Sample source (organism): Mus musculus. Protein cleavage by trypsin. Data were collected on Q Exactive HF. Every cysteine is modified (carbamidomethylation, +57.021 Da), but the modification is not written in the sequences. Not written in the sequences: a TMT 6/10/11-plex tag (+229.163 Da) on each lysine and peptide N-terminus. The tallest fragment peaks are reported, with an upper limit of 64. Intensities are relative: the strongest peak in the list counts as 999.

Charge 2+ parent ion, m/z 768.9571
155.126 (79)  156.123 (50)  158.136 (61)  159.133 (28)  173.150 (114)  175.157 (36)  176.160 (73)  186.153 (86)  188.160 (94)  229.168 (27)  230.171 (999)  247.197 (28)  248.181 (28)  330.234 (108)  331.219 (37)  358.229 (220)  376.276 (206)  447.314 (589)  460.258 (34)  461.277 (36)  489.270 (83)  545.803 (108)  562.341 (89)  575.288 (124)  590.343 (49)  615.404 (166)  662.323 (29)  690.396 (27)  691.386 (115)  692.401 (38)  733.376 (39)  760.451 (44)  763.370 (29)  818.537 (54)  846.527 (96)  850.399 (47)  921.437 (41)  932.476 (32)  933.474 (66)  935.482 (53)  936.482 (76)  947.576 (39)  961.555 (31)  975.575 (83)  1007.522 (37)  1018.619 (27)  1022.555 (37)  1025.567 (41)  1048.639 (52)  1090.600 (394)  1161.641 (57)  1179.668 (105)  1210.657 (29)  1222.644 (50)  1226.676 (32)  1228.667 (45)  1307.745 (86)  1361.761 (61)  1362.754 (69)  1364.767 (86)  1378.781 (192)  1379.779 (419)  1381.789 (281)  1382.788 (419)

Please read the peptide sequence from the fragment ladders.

In neutral form, the 2+ precursor at m/z 768.9571 has a mass of 1535.900 Da.

Stepping through the y ions from the C-terminus, beginning from water plus a proton (19.018):
y1 376.276: +357.258 = K(+229.16)
y2 447.314: +71.038 = A
y3 562.341: +115.027 = D
y4 691.386: +129.045 = E
y5 1048.639: +357.253 = K(+229.16)
From the final y ion to the whole peptide (MH+): 488.27 = a mass that would fit C(+57.02) + V, or M + Q, after taking off the terminal +229.16

Reading the b ions from the N-terminus, with a proton (1.007) as the start:
b1 358.229: +357.222 = Q with the terminal +229.16
b2 489.270: +131.041 = M
b3 846.527: +357.257 = K(+229.16)
b4 975.575: +129.048 = E
b5 1090.600: +115.025 = D
b6 1161.641: +71.041 = A
Subtracting water and the last b ion from MH+: 357.26 = K(+229.16)

Match: QMKEDAK, calculated mass 1535.895 Da.

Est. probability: 99%
Peak assignments: y1 +K = 376.28, y2 +A = 447.31, y3 +D = 562.34, y4 +E = 691.39, y5 +K = 1048.64, y6++ +M = 590.34, b1 +Q = 358.23, b2 +M = 489.27, b3 +K = 846.53, b4 +E = 975.58, b5 +D = 1090.60, b5++ = 545.80, b6 +A = 1161.64, a1 = 330.23, a2 = 461.28, a3 = 818.54, a4 = 947.58, internal MKED = 733.38, tag ion = 230.17